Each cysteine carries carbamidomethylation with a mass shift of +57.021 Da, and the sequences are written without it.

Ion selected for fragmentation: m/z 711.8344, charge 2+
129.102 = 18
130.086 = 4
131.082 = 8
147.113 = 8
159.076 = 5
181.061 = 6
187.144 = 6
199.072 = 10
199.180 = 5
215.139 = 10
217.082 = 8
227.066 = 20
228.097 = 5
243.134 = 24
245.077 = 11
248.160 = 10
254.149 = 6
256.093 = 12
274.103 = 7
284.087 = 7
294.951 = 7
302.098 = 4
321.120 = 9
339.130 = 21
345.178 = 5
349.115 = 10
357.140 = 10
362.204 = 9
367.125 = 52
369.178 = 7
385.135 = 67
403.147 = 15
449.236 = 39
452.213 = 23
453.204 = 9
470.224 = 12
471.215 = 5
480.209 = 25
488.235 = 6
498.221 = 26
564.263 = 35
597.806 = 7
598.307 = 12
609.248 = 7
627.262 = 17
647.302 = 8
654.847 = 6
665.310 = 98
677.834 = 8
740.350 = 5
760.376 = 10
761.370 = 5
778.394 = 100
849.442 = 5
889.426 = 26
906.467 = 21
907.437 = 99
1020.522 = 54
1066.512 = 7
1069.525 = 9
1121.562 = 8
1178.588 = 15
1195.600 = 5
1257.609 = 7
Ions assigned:
y1: 147.11
y2: 248.16
y3: 362.20
y4: 449.24
y5: 564.26
y6: 665.31
y7: 778.39
y8: 907.44
y9: 1020.52
y10: 1121.56
y11: 1178.59
b2: 245.08
b3: 302.10
b4: 403.15
y1-H2O: 129.10
y1-NH3: 130.09
y3-NH3: 345.18
y7-H2O: 760.38
y7-NH3: 761.37
y8-H2O: 889.43
b2-H2O: 227.07
b3-H2O: 284.09
b4-H2O: 385.14
b5-H2O: 498.22
b6-H2O: 627.26
b7-H2O: 740.35
a2: 217.08
a3: 274.10
GT-CO internal: 131.08
GT internal: 159.08
TL-CO internal: 187.14
TL internal: 215.14
LE internal: 243.13
Candidate sequences:
  EDGTLELTDSNTK - near certain, 99%
Calculated monoisotopic mass: 1421.6522 Da
Matched intensity: 70%
Bonds covered: 11 of 12
Protein match: Protein 4.2 (EPB42, P16452)
Location: 400-412

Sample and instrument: Derived from Homo sapiens. The peptide ions were fragmented by HCD.